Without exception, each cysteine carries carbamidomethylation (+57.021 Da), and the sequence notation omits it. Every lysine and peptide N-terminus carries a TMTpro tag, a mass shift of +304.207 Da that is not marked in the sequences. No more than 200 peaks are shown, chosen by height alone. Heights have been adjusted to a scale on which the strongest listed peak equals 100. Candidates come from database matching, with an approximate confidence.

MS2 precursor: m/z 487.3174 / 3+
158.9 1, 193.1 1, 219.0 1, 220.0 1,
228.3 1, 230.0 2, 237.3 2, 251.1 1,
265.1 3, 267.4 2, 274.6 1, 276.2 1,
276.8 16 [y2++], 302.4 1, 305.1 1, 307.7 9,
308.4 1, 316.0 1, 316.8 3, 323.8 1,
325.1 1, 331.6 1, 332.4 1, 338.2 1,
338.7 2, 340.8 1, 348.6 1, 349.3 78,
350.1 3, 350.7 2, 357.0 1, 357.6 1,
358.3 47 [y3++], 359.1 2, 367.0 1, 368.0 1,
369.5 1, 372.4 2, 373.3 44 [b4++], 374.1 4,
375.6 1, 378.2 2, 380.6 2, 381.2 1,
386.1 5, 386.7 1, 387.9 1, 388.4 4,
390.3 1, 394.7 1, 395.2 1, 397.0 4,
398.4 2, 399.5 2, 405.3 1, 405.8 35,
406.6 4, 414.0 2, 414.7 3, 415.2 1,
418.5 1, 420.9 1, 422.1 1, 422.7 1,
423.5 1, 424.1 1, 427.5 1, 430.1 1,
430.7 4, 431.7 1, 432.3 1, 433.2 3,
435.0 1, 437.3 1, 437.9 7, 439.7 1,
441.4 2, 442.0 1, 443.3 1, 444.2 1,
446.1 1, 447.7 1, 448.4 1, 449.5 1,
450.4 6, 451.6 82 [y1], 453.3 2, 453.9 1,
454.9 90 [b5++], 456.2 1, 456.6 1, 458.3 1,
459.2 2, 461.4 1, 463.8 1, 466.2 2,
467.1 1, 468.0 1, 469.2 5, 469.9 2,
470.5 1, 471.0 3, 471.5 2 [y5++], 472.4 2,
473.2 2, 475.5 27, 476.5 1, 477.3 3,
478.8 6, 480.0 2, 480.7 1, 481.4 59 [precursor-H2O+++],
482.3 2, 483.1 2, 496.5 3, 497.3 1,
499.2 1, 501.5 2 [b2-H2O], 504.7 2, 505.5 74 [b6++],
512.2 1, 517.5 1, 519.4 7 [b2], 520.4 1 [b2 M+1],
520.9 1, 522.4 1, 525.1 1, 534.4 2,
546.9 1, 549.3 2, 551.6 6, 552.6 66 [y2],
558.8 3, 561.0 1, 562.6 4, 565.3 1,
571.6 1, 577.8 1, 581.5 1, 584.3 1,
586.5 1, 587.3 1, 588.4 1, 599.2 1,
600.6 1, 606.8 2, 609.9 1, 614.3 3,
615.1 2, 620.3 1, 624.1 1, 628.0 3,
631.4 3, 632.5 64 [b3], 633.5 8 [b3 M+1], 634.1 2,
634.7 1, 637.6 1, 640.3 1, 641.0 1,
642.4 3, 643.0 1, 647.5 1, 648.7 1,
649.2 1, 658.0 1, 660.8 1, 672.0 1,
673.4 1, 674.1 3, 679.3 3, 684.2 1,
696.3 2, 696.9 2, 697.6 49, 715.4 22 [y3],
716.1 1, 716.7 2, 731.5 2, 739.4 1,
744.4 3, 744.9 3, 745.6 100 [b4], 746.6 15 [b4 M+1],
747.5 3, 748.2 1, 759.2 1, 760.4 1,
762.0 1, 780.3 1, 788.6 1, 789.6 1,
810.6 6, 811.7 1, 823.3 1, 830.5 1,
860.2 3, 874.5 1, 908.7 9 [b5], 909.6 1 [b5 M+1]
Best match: LTILYTK, 0.99
Modifications: only the fixed ones
Chemical formula: C57[13C]14H120N10[15N]4O17
Calculated mass: 1458.9307 Da
Mass error: -0.2 ppm
Matched intensity: 60%
Cleavages seen: 5 of 6
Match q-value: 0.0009
From protein: NADH dehydrogenase [ubiquinone] 1 alpha subcomplex subunit 5 (Ndufa5, Q9CPP6)
Residues: 24-30
Precursor neutral mass: 1458.930 Da
Order not fixed by the main ion series: L1-T2

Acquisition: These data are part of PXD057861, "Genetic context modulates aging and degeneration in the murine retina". In terms of species, the sample is from Mus musculus. Conditions of this sample: material: retina; mixed conditions: nine mouse strains at 4, 12 and 18 months, both sexes, plus pooled carrier channel. Enzymatic digestion was performed using trypsin. Run on Orbitrap Eclipse, fragmented with CID. Low-resolution MS/MS; allow 0.5 m/z on fragment masses.